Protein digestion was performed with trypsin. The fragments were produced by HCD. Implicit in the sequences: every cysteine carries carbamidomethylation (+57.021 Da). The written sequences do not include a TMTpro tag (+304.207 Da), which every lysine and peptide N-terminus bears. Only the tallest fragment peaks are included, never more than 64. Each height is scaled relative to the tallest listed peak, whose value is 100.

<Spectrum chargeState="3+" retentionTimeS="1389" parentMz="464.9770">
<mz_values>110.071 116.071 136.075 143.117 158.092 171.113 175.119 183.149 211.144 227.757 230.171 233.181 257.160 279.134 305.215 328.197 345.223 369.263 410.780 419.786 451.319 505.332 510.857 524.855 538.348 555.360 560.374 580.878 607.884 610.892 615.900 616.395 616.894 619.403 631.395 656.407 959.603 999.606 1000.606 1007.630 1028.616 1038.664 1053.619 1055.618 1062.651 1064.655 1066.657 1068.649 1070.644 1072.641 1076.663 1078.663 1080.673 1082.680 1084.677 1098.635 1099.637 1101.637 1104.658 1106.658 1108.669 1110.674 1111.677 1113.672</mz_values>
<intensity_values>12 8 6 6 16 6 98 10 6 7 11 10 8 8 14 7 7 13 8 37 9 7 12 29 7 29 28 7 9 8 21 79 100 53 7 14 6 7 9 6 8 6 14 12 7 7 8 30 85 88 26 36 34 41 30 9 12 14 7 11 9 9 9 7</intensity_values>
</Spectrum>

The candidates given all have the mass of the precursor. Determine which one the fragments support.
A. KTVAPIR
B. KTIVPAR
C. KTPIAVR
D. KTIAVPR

Best fit: C
Matched b and y ion counts: 5 for A, 5 for B, 8 for C and 5 for D.

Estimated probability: 0.98
Annotated peaks:
175.12 → y1
419.79 → b2^2
555.36 → y5
524.86 → b4^2
560.37 → b5^2
158.09 → y1-17
656.41 → y6
305.22 → intact tag
369.26 → b1^2
257.16 → y2-17
410.78 → b2-18^2
328.20 → y3-17
345.22 → y3